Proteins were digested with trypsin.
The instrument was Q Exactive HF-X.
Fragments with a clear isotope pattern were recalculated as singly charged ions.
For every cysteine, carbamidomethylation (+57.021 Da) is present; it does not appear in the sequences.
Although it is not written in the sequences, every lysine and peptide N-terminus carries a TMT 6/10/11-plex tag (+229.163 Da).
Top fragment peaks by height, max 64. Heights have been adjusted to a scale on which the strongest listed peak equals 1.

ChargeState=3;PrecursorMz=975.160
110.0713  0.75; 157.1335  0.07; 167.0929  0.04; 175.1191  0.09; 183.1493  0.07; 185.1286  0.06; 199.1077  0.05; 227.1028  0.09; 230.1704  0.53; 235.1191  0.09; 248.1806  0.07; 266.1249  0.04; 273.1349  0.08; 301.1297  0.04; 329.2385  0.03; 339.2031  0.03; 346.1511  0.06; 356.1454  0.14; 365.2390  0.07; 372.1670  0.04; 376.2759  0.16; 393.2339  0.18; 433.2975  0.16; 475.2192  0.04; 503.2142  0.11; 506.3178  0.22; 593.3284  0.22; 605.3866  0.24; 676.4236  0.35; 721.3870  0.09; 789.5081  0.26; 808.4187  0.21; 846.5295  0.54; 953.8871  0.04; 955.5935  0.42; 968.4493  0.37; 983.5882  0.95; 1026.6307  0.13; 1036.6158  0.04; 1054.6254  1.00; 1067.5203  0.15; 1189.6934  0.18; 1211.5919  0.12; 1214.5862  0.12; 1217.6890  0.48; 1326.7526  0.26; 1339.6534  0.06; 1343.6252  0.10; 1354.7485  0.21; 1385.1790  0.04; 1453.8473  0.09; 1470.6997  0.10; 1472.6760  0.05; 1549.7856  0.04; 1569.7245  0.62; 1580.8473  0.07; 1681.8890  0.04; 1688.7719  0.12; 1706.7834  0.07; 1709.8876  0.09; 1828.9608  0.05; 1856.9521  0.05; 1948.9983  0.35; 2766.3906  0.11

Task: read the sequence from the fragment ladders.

Precursor (3+) at m/z 975.160: neutral mass 2922.458 Da.

From a start of water plus a proton (19.018), the y ions read from the C-terminal end:
y1 376.2759: +357.2581 = K(+229.16)
y2 433.2975: +57.0216 = G
y3 593.3284: +160.0309 = C(+57.02)
y4 721.3870: +128.0586 = Q
y5 808.4187: +87.0317 = S
y6 968.4493: +160.0306 = C(+57.02)
y7 1067.5203: +99.0710 = V
y8 1214.5862: +147.0659 = F
y9 1343.6252: +129.0390 = E
y10 1472.6760: +129.0508 = E
y11 1569.7245: +97.0485 = P
y12 1706.7834: +137.0589 = H
Last y ion to MH+: 1216.68 = a gap, not read here

Reading the b ions from the N-terminus, with a proton (1.007) as the start:
b1 393.2339: +392.2266 = Y with the terminal +229.16
b2 506.3178: +113.0839 = L/I
b3 605.3866: +99.0688 = V
b4 676.4236: +71.0370 = A
b5 789.5081: +113.0845 = L/I
b6 846.5295: +57.0214 = G
b7 983.5882: +137.0587 = H
b8 1054.6254: +71.0372 = A
b9 1217.6890: +163.0636 = Y
b10 1354.7485: +137.0595 = H
b12 1580.8473: +226.0988 = a gap that could be E + P
b13 1709.8876: +129.0403 = E
b14 1856.9521: +147.0645 = F

With a calculated mass of 2922.456 Da, YLVALGHAYHPEEFVCSQCGK is the matched peptide. The mass differences alone cannot distinguish L from I.

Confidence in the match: confident, 99%
Assignments: immonium H = 110.0713; internal AL-CO = 157.1335; internal AL = 185.1286; internal PE-CO = 199.1077; internal PE = 227.1028; whole tag = 230.1704; internal HP = 235.1191; internal GHA = 266.1249; internal YH-CO = 273.1349; internal YH = 301.1297; internal PEE = 356.1454; a1 = 365.2390; internal HAY = 372.1670; y1 = 376.2759; b1 = 393.2339; y2 = 433.2975; internal PEEF = 503.2142; b2 = 506.3178; y3 = 593.3284; b3 = 605.3866; b4 = 676.4236; y4 = 721.3870; b5 = 789.5081; y5 = 808.4187; b6 = 846.5295; a7 = 955.5935; y6 = 968.4493; b7 = 983.5882; a8 = 1026.6307; b8-H2O = 1036.6158; b8 = 1054.6254; y7 = 1067.5203; a9 = 1189.6934; y8 = 1214.5862; b9 = 1217.6890; a10 = 1326.7526; y9 = 1343.6252; b10 = 1354.7485; y10 = 1472.6760; y11 = 1569.7245; b12 = 1580.8473; a13 = 1681.8890; y12-H2O = 1688.7719; y12 = 1706.7834; b13 = 1709.8876; a14 = 1828.9608; b14 = 1856.9521